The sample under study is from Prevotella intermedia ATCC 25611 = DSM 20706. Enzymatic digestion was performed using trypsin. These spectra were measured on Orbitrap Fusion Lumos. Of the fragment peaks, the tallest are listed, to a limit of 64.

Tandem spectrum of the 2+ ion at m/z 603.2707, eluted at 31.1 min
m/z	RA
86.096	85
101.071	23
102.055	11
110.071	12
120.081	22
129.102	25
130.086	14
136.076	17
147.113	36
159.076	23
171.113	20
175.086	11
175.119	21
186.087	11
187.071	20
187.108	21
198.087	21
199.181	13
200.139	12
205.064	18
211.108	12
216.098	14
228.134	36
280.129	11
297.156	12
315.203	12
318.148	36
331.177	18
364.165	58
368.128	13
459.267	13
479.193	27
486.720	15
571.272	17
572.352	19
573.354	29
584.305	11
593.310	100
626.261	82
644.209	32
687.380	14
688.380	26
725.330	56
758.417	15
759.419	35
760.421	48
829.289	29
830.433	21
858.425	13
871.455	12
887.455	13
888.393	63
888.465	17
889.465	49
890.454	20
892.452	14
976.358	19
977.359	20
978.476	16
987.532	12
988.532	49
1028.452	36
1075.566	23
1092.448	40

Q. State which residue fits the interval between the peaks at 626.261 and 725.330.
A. A residue mass of 99.068, that of valine (V), matches the observed gap of 99.069.

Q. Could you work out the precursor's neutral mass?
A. 1204.527 Da, i.e. (m/z − 1.00728) × 2.

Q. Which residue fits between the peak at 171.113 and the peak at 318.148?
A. The residue mass of methionine (M) with oxidation is 147.035, which matches the gap of 147.035.

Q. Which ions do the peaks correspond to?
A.
86.096: immonium L/I
626.261: y5+
888.393: y7+
364.165: y3+
725.330: y6+
1092.448: y9+
1028.452: y9-CH4SO+
318.148: b3+
147.113: y1+
479.193: y4+
129.102: y1-H2O+
120.081: immonium F
171.113: b2+
136.076: immonium Y
571.272: precursor-CH4SO++
130.086: y1-NH3+
368.128: internal-GM(+15.99)Y

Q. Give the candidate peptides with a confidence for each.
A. {"IGM(+15.99)YVFDGC(+57.02)K": 0.99}

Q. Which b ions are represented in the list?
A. b2 and b3.

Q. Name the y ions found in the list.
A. y1, y3, y4, y5, y6, y7 and y9.

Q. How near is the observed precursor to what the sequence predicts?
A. Since the calculated m/z is 603.2701, the error works out to +1.0 ppm.

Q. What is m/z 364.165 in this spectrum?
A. That's y3+ at m/z 364.165, in other words the last 3 residues (GCK), charge 1+.